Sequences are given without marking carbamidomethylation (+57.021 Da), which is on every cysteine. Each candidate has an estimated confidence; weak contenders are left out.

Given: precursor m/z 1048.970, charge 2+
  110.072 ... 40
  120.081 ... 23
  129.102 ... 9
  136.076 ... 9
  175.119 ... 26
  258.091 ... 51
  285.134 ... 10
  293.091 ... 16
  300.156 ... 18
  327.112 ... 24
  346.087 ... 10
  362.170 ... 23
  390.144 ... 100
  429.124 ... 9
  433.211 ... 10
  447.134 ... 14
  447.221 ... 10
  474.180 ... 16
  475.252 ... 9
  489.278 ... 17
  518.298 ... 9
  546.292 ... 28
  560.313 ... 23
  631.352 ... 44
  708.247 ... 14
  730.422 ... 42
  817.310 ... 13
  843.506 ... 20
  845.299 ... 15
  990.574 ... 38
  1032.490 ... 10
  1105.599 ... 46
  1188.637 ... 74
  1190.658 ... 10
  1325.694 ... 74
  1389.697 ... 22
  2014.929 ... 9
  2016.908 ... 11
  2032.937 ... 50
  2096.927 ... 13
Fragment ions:
| m/z | ion |
|---|---|
| 175.119 | y1 |
| 489.278 | y4 |
| 560.313 | y5 |
| 631.352 | y6 |
| 730.422 | y7 |
| 843.506 | y8 |
| 990.574 | y9 |
| 1105.599 | y10 |
| 1389.697 | y12 |
| 346.087 | b3 |
| 447.134 | b4 |
| 708.247 | b6 |
| 845.299 | b7 |
| 1188.637 | y11-CH4SO |
| 1325.694 | y12-CH4SO |
| 429.124 | b4-H2O |
| 817.310 | a7 |
| 2096.927 | prec |
| 475.252 | internal DFIV |
| 110.072 | imm H |
| 120.081 | imm F |
First choice: DDDTNFHM(+15.99)DFIVAASNLR
Assignment confidence: 0.99
Modified residues: oxidation on M8; Chemical formula: C89H133N25O32S; Order not shown by the fragments: N5-F6, S15-L17

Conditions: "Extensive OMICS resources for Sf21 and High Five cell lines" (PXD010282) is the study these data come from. Species listed for the study: Spodoptera frugiperda and Trichoplusia ni. The sample: strain: Sf21; material: cells; extract: tryptic peptides, high pH reversed-phase prefractionated; method: MaxQuant Andromeda peak list, HCD FTMS. Protein cleavage by trypsin. Multiply charged fragments may be listed at their singly charged m/z, since the data were charge-deconvoluted.